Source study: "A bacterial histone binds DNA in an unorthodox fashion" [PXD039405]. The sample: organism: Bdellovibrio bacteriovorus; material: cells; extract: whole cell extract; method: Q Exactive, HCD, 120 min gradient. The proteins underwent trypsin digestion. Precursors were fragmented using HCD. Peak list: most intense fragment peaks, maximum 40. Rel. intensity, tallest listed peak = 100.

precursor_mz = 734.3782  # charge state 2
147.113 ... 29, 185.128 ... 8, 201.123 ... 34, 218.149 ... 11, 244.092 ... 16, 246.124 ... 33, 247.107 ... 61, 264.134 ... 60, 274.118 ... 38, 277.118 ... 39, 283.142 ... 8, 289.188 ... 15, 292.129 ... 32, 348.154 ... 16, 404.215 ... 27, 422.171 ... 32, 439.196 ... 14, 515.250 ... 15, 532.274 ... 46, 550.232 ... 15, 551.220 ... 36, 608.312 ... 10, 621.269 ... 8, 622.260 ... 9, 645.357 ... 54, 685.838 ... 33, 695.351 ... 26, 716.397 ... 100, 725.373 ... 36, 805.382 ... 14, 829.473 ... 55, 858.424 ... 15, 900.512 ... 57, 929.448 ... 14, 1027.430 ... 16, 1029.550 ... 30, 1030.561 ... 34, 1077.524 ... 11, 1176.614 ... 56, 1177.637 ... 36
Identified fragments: y1 +K (147.113); y2 +A (218.149); y3 +A (289.188); y4 +D (404.215); y5 +Q (532.274); y6 +L (645.357); y7 +A (716.397); y8 +I (829.473); y9 +A (900.512); y10 +E (1029.550); y11 +F (1176.614); b2 +QY (292.129); b3 +F (439.196); y2-17 (201.123); y5-17 (515.250); b2-18 (274.118); b3-17 (422.171); b4-18 (550.232); b4-17 (551.220); b5-18 (621.269); b5-17 (622.260); b7-18 (805.382); a2 (264.134); p-18^2+ (725.373); internal AI (185.128); internal QD (244.092); internal FE (277.118); internal FEA (348.154); y10 13C (1030.561)
Top candidate: QYFEAIALQDAAK
Estimated confidence: confident, 99%
Calculated mass: 1466.7405 Da
Precursor mass error: +0.9 ppm
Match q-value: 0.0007
Precursor neutral mass: 1466.742 Da